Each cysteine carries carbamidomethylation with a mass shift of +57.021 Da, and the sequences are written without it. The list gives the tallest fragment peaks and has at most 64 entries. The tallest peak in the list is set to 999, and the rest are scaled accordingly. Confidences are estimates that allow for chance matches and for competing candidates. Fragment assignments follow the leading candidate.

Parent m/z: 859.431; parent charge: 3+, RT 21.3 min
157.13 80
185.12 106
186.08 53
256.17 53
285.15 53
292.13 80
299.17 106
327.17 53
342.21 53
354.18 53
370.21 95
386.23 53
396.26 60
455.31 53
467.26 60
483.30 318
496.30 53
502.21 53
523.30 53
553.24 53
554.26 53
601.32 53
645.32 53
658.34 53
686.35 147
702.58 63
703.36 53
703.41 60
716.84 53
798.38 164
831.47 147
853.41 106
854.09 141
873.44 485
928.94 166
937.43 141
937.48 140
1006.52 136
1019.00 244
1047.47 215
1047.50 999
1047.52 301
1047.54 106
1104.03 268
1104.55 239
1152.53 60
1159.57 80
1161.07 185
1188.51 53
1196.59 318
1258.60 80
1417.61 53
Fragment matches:
a2: 157.13
b2: 185.12
b3: 256.17
int. YQ: 292.13
int. LAN: 299.17
b4: 370.21
b5: 483.30
int. CQVN: 502.21
b6-NH3: 523.30
y11^2+: 658.34
b7-NH3: 686.35
p-H2O^3+: 853.41
y15^2+: 873.44
y16-NH3^2+: 928.94
y16^2+: 937.48
y17^2+: 1019.00
y18^2+: 1047.50
y19^2+: 1104.03
y20-NH3^2+: 1152.53
y10: 1159.57
y20^2+: 1161.07
y21^2+: 1196.59
Best hit: ALANLGYQPAFDRDTCQVNPAVR
Assignment confidence: 90%
PTMs: only the fixed ones
Chemical formula: C111H174N34O35S
Calculated mass: 2575.2602 Da
Bond coverage: 9 of 22
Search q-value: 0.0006

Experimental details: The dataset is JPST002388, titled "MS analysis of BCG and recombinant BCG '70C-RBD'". Conditions of this sample: organism: Mycobacterium bovis BCG; medium: Sauton medium; extract: SDS-PAGE gel band, in-gel trypsin digest. Cleavage enzyme: trypsin. Acquired on TripleTOF 5600.